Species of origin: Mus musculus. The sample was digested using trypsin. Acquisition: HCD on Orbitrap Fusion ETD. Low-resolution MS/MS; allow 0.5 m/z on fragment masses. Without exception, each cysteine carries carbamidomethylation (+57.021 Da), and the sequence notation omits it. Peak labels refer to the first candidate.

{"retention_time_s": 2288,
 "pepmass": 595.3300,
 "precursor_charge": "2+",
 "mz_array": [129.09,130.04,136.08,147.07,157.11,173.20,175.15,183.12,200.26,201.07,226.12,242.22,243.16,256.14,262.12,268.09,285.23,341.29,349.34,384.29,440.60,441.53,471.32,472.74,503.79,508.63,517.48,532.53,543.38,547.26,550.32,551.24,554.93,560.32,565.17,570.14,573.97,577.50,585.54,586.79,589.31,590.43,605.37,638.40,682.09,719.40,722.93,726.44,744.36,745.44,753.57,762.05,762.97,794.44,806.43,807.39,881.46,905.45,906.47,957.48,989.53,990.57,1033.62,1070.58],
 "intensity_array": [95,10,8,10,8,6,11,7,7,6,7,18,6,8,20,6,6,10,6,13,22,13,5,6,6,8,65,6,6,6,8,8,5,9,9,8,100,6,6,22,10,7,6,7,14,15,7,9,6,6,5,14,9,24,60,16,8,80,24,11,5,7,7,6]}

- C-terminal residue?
  Arginine, i.e. R.

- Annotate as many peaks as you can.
  - a1, 129.09
- b1, 157.11
- y1, 175.15
- y2, 262.12
- b2-NH3, 268.09
- b2, 285.23
- b3, 384.29
- b4, 471.32
- y9 2+, 517.48
- y5, 605.37
- y6, 719.40
- y7, 806.43
- y7 13C, 807.39
- y8, 905.45
- y8 13C, 906.47
- y9, 1033.62

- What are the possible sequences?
  [Carbamyl]-IKVSNTLESR
Reliability: 0.90

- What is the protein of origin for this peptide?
  V-type proton ATPase subunit E 1 (Atp6v1e1, P50518), residues 190 to 199; the same sequence is also encoded elsewhere (other genes: 1).